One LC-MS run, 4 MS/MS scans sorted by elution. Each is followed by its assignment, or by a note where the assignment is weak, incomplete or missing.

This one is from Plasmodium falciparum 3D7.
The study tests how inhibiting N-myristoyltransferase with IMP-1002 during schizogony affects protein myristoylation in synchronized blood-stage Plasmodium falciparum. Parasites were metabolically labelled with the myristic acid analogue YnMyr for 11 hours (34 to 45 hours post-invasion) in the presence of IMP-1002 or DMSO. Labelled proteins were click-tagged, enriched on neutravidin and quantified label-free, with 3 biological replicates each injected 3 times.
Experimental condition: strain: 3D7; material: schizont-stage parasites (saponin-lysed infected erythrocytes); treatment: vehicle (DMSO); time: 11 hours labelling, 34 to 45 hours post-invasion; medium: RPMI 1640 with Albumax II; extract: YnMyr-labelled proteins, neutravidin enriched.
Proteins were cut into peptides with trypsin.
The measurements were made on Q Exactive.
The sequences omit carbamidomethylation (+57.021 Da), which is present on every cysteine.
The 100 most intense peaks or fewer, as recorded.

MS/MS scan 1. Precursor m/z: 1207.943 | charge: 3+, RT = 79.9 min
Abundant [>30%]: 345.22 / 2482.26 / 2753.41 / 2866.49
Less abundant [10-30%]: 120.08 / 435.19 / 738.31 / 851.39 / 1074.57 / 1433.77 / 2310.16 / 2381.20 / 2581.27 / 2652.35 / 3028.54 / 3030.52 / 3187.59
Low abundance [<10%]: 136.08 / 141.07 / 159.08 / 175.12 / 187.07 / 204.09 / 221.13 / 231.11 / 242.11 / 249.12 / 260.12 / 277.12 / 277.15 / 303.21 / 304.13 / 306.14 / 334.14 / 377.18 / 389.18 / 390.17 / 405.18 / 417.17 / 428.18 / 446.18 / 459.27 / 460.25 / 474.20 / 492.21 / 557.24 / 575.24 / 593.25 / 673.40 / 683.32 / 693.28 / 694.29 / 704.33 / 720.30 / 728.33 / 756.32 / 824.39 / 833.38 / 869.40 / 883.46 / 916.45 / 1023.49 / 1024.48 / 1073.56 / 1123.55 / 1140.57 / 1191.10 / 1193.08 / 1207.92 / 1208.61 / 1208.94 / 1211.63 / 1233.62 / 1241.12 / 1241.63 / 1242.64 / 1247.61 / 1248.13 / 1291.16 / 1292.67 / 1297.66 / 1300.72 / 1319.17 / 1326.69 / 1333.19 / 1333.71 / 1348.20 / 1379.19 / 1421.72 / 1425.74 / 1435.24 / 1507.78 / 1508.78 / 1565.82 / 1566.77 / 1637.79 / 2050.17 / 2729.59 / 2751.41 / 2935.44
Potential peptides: no confident match

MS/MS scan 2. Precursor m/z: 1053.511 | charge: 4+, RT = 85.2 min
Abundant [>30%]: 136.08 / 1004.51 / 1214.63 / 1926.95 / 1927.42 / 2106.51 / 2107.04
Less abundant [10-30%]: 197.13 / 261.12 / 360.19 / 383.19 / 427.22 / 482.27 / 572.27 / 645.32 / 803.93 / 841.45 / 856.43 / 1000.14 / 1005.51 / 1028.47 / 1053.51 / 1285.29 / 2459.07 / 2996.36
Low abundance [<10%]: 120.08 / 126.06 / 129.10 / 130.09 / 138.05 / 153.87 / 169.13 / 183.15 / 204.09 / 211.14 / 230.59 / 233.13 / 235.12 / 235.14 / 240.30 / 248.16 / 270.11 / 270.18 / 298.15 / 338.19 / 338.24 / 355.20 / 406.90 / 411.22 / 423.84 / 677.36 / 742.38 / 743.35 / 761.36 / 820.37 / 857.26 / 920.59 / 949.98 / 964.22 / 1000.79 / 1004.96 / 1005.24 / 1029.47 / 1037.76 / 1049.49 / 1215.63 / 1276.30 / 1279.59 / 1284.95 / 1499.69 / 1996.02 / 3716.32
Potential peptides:
* VPYPN[Deamidated]GIVYPLPLTDIHNSLAADNDKNSYGDLM[Oxidation]NPHTK 85%
Calculated mass: 4210.0317 Da
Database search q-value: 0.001
Source protein: Merozoite surface protein 1 (MSP1, Q8I0U8)
Explained peaks:
y1-18 129.10
y1-17 130.09
immonium Y 136.08
a2 169.13
b2 197.13
y4-17^2 233.13
y2 248.16
int PN[Deamidated]G 270.11
int GIV 270.18
b3 360.19
int PN[Deamidated]GI 383.19
int PLTD 427.22
y4 482.27
b5 572.27
int PN[Deamidated]GIVY 645.32
int PLTDIH 677.36
b7 742.38
y6 743.35
b8 841.45
y7 856.43
b9 1004.51
b9 isotope 1005.51
y9 1028.47
y9 isotope 1029.47
precursor^4 1053.51
b11 1214.63
b11 isotope 1215.63
b35^3 1276.30

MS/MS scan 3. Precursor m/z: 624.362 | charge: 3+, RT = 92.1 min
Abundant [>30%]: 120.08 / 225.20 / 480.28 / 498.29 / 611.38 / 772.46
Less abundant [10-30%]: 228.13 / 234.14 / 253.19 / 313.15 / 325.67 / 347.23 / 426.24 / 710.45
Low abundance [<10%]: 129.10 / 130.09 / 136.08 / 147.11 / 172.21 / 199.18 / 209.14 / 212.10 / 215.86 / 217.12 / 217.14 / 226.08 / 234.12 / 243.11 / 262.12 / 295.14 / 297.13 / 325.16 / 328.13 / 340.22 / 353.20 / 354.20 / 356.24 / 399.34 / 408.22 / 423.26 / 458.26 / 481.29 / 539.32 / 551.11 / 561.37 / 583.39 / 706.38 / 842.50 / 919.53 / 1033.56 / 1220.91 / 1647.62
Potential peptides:
* [Delta:H(2)C(2)]-LLSTGLVQNFPNTIISK 90%
Calculated mass: 1870.0564 Da
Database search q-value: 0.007
Source protein: Merozoite surface protein 1 (MSP1, Q8I0U8)
Explained peaks:
y1-18 129.10
y1-17 130.09
y1 147.11
int PN 212.10
y2-17 217.12
a2 225.20
int VQ 228.13
y2 234.14
int QN 243.11
b2 253.19
int PNT-18 295.14
int PNT 313.15
b3 340.22
y3 347.23
b4-18 423.26
int PNTI 426.24
b5-18 480.28
b5-18 isotope 481.29
b5 498.29
int PNTII 539.32
b6 611.38
b7 710.45
y7 772.46
y8 919.53

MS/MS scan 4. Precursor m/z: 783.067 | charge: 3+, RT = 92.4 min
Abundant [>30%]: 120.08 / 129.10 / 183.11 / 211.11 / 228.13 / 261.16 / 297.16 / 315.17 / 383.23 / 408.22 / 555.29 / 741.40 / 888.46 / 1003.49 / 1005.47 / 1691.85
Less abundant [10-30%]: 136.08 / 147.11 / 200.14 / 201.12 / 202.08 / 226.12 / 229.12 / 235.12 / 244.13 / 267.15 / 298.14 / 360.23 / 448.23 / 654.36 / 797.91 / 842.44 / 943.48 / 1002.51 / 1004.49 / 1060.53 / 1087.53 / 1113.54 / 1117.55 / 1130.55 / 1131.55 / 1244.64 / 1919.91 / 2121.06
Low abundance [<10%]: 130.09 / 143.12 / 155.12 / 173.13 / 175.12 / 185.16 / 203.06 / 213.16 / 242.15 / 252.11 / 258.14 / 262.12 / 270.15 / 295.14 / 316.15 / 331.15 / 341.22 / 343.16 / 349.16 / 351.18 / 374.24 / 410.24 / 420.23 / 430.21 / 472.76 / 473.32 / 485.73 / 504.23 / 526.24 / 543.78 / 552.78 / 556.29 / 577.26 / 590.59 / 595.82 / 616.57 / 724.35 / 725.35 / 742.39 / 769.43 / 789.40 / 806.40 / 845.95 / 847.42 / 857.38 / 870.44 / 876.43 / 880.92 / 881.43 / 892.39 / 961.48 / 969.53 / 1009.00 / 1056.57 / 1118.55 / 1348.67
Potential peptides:
* LNSLNNPHN[Deamidated]VLQNFSVFFNK 85%
* LNSLNN[Deamidated]PHNVLQNFSVFFNK 5%
* LNSLN[Deamidated]NPHNVLQNFSVFFNK 5%
Calculated mass: 2346.1757 Da
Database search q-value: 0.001
Source protein: Merozoite surface protein 1 (MSP1, Q8I0U8)
Explained peaks, taking the likeliest candidate:
immonium F 120.08
y1-18 129.10
y1-17 130.09
y1 147.11
int SL-28 173.13
int SL-18 183.11
int VL-28 185.16
a2 200.14
int SL 201.12
int NS 202.08
b2-17 211.11
int VL 213.16
b2 228.13
int PH 235.12
int LQ 242.15
y2-17 244.13
y2 261.16
int NF 262.12
int FF-28 267.15
int FF 295.14
b3-18 297.16
b3-17 298.14
b3 315.17
int VLQ 341.22
int NPH 349.16
y3 408.22
b4-18 410.24
b10-18^2 543.78
b10^2 552.78
y4 555.29
y4 isotope 556.29
y5 654.36
y6 741.40
y13-17^2 789.40
y13^2 797.91
b15^2 847.42
y7 888.46
b17-18^2 961.48
y8 1002.51
b9 1005.47
y18^2 1060.53
b10-17 1087.53
y9-17 1113.54
y19^2 1117.55
y9 1130.55
y9 isotope 1131.55
y14 1691.85
y16 1919.91